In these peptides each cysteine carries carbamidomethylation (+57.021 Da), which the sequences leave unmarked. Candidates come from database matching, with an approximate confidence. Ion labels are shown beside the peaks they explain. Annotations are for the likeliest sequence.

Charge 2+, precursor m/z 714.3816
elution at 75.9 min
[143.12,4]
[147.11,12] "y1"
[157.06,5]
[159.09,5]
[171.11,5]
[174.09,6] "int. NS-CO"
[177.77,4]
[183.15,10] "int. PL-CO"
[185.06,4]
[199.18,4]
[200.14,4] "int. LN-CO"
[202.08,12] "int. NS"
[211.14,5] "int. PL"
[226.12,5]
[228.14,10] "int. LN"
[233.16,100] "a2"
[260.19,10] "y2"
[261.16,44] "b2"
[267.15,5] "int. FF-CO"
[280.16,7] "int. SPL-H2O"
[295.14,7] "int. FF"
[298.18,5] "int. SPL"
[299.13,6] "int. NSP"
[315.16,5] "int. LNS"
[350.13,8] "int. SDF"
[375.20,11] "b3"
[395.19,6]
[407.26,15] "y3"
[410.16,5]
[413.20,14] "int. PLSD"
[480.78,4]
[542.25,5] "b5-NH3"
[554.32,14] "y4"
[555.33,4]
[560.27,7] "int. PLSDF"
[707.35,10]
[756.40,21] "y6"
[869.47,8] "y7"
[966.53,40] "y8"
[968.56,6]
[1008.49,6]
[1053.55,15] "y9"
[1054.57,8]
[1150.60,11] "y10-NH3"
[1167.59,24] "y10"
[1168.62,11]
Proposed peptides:
#1 FLNSPLSDFFIK (near certain, 99%)
Mods: none; Chemical formula: C70H102N14O18; Theoretical neutral mass: 1426.7497 Da; Share of listed intensity explained: 82%; Bonds covered: 9 of 11

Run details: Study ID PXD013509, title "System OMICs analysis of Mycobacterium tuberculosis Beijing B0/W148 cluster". Organism: Mycobacterium tuberculosis. Sample conditions: material: cells; medium: Middlebrook 7H9 with OADC; extract: whole-cell lysate, in-gel trypsin digest. Digestion protease: trypsin. Analysis was carried out on Q Exactive.